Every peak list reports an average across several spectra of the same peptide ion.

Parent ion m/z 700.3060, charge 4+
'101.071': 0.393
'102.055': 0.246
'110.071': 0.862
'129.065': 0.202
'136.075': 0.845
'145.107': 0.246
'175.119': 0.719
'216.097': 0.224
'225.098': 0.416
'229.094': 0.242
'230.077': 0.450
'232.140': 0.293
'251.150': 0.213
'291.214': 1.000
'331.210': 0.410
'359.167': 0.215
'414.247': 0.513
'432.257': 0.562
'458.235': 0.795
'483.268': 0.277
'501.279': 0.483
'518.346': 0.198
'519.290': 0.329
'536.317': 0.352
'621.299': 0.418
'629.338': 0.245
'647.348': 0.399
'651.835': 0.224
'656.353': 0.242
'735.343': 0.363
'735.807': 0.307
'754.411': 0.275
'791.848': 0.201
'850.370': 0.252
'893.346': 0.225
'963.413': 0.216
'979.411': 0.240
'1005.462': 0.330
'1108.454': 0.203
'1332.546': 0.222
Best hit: [iTRAQ4plex]-SVTSQQDDIIHSHEEDNYVS[Phospho]DR [very strong]
Mods: an iTRAQ 4-plex tag on the N-terminus and phosphorylation on S20
Elemental formula: C109[13C]3H173N33[15N]O48P
Share of listed intensity explained: 76%
Bonds covered: 7 of 21
Residues the ladder does not order: Q6-D8, I9-D21
Fragment ions: 110.071 = H immonium, 136.075 = Y immonium, 458.235 = y4-H3PO4+, 175.119 = y1+, 432.257 = b3+, 414.247 = b3-H2O+, 501.279 = b4-H2O+, 230.077 = int. DN, 621.299 = y5-H3PO4+, 225.098 = int. HS, 331.210 = b2+, 647.348 = b5+, 101.071 = Q immonium, 735.343 = y6-H3PO4+, 1005.462 = b8+, 519.290 = b4+, 232.140 = b1+, 850.370 = y7-H3PO4+, 145.107 = intact tag, 102.055 = E immonium, 629.338 = b5-H2O+, 979.411 = y8-H3PO4+, 216.097 = int. SQ, 1332.546 = y11-H3PO4+, 963.413 = y16-H3PO4++, 359.167 = y3-H3PO4+, 251.150 = int. IH, 1108.454 = y9-H3PO4+, 791.848 = y13-H3PO4++

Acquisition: The biological source of the sample is Plasmodium falciparum. The spectra were recorded with HCD fragmentation.